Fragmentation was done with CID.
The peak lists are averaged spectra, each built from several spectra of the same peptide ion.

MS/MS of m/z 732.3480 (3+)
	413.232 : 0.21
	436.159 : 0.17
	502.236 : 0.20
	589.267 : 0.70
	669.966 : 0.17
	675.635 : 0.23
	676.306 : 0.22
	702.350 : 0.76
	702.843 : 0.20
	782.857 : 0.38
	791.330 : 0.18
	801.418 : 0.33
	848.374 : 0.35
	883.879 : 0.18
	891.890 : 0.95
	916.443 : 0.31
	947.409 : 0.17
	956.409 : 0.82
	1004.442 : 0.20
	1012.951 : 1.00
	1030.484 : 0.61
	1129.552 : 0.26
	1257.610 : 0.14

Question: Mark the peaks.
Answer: y4 at 502.236, y5 +S at 589.267, y6 +L at 702.350, y7 +V at 801.418, y8 +D at 916.443, y9 +N at 1030.484, y10 +V at 1129.552, y11 +Q at 1257.610, y12++ +F at 702.843, y13++ +C[Carbamidomethyl] at 782.857, y14++ +M at 848.374, y15++ +S at 891.890, y16++ +E at 956.409, y17++ +L at 1012.951, y17+++ at 675.635, b4 at 413.232, b7 +SMC[Carbamidomethyl] at 791.330, y16-H2O++ at 947.409, y17-NH3++ at 1004.442, internal C[Carbamidomethyl]FQ at 436.159

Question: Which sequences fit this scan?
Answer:
1) AVLESMC[Carbamidomethyl]FQVNDVLSSMHK [very high]